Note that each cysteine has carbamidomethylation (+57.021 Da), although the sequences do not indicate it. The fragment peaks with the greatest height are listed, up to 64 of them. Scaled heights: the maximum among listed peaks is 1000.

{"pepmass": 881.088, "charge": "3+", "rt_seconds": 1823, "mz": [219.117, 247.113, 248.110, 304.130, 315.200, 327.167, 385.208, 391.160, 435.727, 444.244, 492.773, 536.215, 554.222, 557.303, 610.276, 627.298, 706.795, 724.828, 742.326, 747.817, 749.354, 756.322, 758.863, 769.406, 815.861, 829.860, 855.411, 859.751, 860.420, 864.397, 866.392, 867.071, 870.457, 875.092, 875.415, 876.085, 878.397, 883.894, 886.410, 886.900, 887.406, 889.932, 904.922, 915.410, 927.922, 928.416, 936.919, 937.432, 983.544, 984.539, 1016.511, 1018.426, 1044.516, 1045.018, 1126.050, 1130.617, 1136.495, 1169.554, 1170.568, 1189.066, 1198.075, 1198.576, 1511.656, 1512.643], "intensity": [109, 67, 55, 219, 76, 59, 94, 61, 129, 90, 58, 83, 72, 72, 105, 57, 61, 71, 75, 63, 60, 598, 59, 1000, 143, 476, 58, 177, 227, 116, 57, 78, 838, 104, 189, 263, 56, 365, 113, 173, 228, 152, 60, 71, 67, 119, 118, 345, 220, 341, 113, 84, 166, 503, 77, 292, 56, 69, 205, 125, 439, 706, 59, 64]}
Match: M(+15.99)VGSYGPRPEEYEFLTPVEEAPK - 99%
PTMs: oxidation on M1
Theoretical neutral mass: 2640.2418 Da
Species: Mus musculus
Cleavage: one end was not made by the enzyme
Ion assignments:
769.406	y7
870.457	y8
1198.576	y21(2+) iso1
756.322	b13(2+)
829.860	b14(2+)
1198.075	y21(2+)
1130.617	y10
983.544	y9
304.130	b3
875.415	prec-NH3(3+)
859.751	prec-CH4SO(3+)
1044.516	y18(2+)
435.727	y8(2+)
1189.066	y21-H2O(2+)
928.416	b16-NH3(2+)
936.919	b16(2+)
864.397	b8
886.410	b15(2+)
219.117	a2
610.276	b11(2+)
875.092	prec-H2O(3+)
385.208	y7(2+)
444.244	y4
536.215	b5-H2O
1126.050	y19(2+)
315.200	y3
557.303	y10-NH3(2+)
554.222	b5
1169.554	y20(2+)
247.113	b2
927.922	b16-H2O(2+)
747.817	b13-NH3(2+)
391.160	b4
327.167	b4-CH4SO
1511.656	b13

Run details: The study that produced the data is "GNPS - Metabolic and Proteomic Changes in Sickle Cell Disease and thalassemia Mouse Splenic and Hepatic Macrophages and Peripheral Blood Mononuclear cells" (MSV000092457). The sample is from Mus musculus. The sample: material: spleen macrophages; health: beta-thalassemia; genotype: Hbbth3/+ (heterozygous beta1/beta2 globin deletion). Peptides were produced with trypsin as the protease. MS instrument: timsTOF Pro 2.